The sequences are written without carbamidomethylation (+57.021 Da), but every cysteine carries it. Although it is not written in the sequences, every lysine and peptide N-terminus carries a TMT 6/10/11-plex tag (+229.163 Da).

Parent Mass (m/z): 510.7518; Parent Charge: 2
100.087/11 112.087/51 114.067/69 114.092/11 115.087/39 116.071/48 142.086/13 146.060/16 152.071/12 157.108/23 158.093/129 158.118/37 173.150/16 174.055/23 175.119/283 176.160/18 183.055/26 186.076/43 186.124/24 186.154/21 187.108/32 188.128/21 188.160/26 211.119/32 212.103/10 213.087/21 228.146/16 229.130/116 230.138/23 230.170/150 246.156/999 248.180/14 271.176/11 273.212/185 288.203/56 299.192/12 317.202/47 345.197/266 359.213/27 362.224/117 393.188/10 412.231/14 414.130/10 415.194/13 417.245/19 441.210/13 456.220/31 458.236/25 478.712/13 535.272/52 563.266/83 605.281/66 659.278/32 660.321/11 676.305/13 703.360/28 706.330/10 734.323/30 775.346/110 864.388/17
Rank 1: DVM[Oxidation]D[Dehydrated]SAR
Confidence: likely, 70%
Could also be: DVM[Oxidation]DS[Dehydrated]AR - unlikely, 15%
Observed mass: 1019.489 Da
Matched peaks, assuming the first:
100.087/11(?) 112.087/51(immonium R-NH3) 114.067/69(?) 114.092/11(?) 115.087/39(?) 116.071/48(?) 142.086/13(?) 146.060/16(?) 152.071/12(?) 157.108/23(y1-H2O) 158.093/129(y1-NH3) 158.118/37(?) 173.150/16(?) 174.055/23(?) 175.119/283(y1) 176.160/18(?) 183.055/26(?) 186.076/43(?) 186.124/24(?) 186.154/21(?) 187.108/32(?) 188.128/21(?) 188.160/26(?) 211.119/32(?) 212.103/10(?) 213.087/21(?) 228.146/16(y2-H2O) 229.130/116(y2-NH3) 230.138/23(?) 230.170/150(cleaved tag) 246.156/999(y2) 248.180/14(?) 271.176/11(?) 273.212/185(?) 288.203/56(?) 299.192/12(?) 317.202/47(a1) 345.197/266(b1) 359.213/27(?) 362.224/117(?) 393.188/10(?) 412.231/14(?) 414.130/10(?) 415.194/13(?) 417.245/19(?) 441.210/13(?) 456.220/31(?) 458.236/25(?) 478.712/13(?) 535.272/52(?) 563.266/83(?) 605.281/66(?) 659.278/32(y6-NH3) 660.321/11(?) 676.305/13(y6) 703.360/28(?) 706.330/10(?) 734.323/30(?) 775.346/110(b5) 864.388/17(?)

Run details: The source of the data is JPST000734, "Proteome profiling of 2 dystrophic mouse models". Organism of origin: Mus musculus. Experimental condition: strain: C57BL/6 background; material: tibialis anterior muscle; health: mixed: healthy and Duchenne muscular dystrophy models; time: 80 weeks of age; multiplexed genotypes: wild type, mdx, mdx52 (3 mice each); fraction: IEF fraction 21. The protein sample was treated with trypsin for digestion. Acquisition: HCD on Q Exactive.